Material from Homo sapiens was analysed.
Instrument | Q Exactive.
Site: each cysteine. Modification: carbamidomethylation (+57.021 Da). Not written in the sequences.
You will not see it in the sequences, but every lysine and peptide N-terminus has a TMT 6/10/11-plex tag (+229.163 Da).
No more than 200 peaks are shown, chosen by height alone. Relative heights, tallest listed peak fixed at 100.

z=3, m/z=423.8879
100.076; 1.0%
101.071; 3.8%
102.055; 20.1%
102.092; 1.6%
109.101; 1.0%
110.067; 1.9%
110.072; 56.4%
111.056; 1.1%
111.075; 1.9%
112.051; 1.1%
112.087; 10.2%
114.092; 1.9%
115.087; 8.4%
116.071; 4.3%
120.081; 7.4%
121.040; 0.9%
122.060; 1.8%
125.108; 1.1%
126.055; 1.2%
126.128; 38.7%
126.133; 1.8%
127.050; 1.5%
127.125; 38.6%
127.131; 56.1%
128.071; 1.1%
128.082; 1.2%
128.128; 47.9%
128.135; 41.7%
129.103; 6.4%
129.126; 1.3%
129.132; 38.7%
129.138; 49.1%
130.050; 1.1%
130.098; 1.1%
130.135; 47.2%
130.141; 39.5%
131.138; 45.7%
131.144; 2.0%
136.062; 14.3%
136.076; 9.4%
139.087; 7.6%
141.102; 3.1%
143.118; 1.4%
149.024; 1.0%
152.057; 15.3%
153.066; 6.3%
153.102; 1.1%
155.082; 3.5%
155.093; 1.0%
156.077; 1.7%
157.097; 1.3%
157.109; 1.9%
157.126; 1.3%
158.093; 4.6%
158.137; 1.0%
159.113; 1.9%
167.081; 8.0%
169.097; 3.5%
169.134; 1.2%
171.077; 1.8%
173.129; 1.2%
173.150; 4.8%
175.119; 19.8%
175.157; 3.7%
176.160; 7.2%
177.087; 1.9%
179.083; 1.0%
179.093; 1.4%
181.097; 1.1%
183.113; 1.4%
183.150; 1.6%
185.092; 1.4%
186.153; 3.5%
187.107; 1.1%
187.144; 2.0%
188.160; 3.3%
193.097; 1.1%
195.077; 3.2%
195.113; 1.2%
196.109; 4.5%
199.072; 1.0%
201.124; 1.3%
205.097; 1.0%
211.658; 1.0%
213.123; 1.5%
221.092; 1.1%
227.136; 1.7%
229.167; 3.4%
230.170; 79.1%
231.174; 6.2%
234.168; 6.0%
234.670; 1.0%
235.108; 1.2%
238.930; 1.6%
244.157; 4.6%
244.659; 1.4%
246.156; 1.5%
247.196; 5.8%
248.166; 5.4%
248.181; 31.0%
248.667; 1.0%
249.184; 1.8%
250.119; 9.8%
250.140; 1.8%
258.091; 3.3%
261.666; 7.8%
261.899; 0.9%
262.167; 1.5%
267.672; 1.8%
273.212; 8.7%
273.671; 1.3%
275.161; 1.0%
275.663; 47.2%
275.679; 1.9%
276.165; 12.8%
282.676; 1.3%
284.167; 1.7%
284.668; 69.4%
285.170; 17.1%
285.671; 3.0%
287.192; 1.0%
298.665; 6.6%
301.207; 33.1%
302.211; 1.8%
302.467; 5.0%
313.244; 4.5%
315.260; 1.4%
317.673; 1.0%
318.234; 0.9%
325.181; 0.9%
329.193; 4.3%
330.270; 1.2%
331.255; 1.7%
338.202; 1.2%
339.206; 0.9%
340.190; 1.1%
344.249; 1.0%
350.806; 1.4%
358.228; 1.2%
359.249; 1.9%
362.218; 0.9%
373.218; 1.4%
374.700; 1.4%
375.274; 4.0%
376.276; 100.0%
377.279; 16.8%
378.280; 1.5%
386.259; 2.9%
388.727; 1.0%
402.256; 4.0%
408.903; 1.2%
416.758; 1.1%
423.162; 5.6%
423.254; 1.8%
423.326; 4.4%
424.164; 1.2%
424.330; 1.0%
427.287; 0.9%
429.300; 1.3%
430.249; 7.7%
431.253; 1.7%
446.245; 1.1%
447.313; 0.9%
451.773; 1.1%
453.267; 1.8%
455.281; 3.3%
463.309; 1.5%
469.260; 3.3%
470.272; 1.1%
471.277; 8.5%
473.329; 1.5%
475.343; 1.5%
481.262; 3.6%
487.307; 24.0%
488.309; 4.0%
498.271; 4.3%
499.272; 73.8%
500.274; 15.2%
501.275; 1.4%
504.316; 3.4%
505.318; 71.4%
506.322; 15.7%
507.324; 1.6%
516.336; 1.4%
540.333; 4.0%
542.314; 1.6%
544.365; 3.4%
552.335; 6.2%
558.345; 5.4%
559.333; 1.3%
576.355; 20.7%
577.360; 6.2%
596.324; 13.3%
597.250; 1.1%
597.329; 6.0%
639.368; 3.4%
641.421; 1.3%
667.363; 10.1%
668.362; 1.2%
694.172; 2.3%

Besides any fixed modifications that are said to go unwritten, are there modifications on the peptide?
Yes. The peptide carries the following: phosphorylation on S3.

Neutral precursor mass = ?
The m/z less the proton mass (1.00728), all multiplied by 3, is 1268.642 Da.

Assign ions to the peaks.
376.276 (y1 +K), 505.318 (y2 +E), 576.355 (y3 +A), 301.207 (b1 +A), 430.249 (b2 +E), 597.250 (b3 +S(+79.97)), 359.249 (y1-NH3), 487.307 (y2-H2O), 244.157 (y2-H2O++), 558.345 (y3-H2O), 559.333 (y3-NH3), 499.272 (b3-H3PO4), 596.324 (b4-H3PO4), 667.363 (b5-H3PO4), 273.212 (a1), 402.256 (a2), 102.055 (immonium E), 230.170 (tag ion), 126.128 (reporter ion), 126.133 (reporter ion), 127.125 (reporter ion), 127.131 (reporter ion), 128.128 (reporter ion), 128.135 (reporter ion), 129.126 (reporter ion), 129.132 (reporter ion), 129.138 (reporter ion), 130.135 (reporter ion), 130.141 (reporter ion), 131.138 (reporter ion), 131.144 (reporter ion), 231.174 (tag ion iso1), 244.659 (y2-H2O++ iso1), 302.211 (b1 iso1), 377.279 (y1 iso1), 378.280 (y1 iso2), 431.253 (b2 iso1), 488.309 (y2-H2O iso1), 500.274 (b3-H3PO4 iso1), 501.275 (b3-H3PO4 iso2), 506.322 (y2 iso1), 507.324 (y2 iso2), 577.360 (y3 iso1), 597.329 (b4-H3PO4 iso1), 668.362 (b5-H3PO4 iso1)

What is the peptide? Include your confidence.
AES(+79.97)PAEK, secure, 99%

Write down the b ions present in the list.
b1, b2 and b3.